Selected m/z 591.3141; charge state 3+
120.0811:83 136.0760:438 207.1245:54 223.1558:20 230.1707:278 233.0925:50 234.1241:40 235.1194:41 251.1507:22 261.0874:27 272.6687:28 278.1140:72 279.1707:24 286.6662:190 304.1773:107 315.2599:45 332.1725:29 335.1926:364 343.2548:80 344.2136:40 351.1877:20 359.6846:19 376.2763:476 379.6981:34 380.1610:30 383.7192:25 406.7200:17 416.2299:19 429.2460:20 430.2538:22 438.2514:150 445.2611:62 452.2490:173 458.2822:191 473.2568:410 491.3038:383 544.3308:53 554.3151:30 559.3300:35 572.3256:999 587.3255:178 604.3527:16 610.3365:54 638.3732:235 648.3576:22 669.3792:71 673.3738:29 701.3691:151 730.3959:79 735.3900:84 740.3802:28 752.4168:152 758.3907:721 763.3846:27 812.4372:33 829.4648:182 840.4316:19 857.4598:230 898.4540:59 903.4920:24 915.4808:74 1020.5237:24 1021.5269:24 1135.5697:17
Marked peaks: {"b5": 758.3907, "y1": 376.2763, "imm(Y)": 136.0760, "y2": 491.3038, "cleaved tag": 230.1707, "y3": 638.3732, "b6": 857.4598, "b2": 458.2822, "a6": 829.4648, "b3": 587.3255, "y4": 752.4168, "b4": 701.3691, "y4-NH3": 735.3900, "imm(F)": 120.0811, "b1": 343.2548, "a5": 730.3959, "y5": 915.4808, "internal YN": 278.1140, "y5-NH3": 898.4540, "a1": 315.2599, "a3": 559.3300, "a4": 673.3738, "b5-H2O": 740.3802, "b7 M+1": 1021.5269, "b7": 1020.5237, "b6-NH3": 840.4316}
Best candidate: [TMT6plex]-IDENGVYNFDK[TMT6plex]
Est. probability: 99%
Modifications: a TMT 6/10/11-plex tag on the N-terminus and a TMT 6/10/11-plex tag on K11 | Formula: C74[13C]8H124N16[15N]2O25 | Bonds covered: 10 of 10 | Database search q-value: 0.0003 | Measured neutral mass: 1770.920 Da | Residues whose order the peaks leave open: none

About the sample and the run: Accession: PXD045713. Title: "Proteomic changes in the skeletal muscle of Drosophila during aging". This one is from Drosophila melanogaster. Sample conditions: run type: fraction series; strain: w1118; material: thorax (skeletal muscle), male; mixed conditions: age 1 week and 8 weeks; fraction: 13. Cleavage enzyme: trypsin. Spectra from Orbitrap Fusion, fragmentation method HCD.